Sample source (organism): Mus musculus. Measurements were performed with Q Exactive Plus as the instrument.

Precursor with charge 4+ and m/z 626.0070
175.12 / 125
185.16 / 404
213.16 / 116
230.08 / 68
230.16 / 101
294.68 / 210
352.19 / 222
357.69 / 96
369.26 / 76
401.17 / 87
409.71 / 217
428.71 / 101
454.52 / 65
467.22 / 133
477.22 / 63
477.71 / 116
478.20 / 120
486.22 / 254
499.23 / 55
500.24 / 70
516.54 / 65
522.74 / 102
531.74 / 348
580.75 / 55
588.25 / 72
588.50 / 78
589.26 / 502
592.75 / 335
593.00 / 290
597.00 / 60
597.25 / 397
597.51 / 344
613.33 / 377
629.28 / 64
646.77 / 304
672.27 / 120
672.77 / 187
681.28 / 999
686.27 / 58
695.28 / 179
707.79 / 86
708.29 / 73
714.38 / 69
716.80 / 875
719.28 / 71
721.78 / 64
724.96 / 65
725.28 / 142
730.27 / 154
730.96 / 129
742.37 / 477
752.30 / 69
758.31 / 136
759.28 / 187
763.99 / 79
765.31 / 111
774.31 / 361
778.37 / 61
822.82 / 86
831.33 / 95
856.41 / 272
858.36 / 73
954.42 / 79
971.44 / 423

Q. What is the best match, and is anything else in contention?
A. LVREDENDAS[Phospho]DDEDDDEKRR (prob. 0.99)

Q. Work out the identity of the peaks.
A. 175.12: y1 | 185.16: a2 | 213.16: b2 | 230.08: internal ND | 230.16: y3^2 | 294.68: y4^2 | 352.19: y5^2 | 369.26: b3 | 401.17: internal RED | 409.71: y6^2 | 428.71: b7^2 | 467.22: y7^2 | 477.22: b8-H2O^2 | 477.71: b8-NH3^2 | 486.22: b8^2 | 500.24: internal VRED | 522.74: y8-H2O^2 | 531.74: y8^2 | 580.75: y9-NH3^2 | 589.26: y9^2 | 613.33: b5 | 646.77: y10^2 | 681.28: y11-H3PO4^2 | 714.38: a6 | 716.80: y12-H3PO4^2 | 730.27: y11^2 | 742.37: b6 | 774.31: y13-H3PO4^2 | 831.33: y14-H3PO4^2 | 856.41: b7 | 954.42: b8-NH3 | 971.44: b8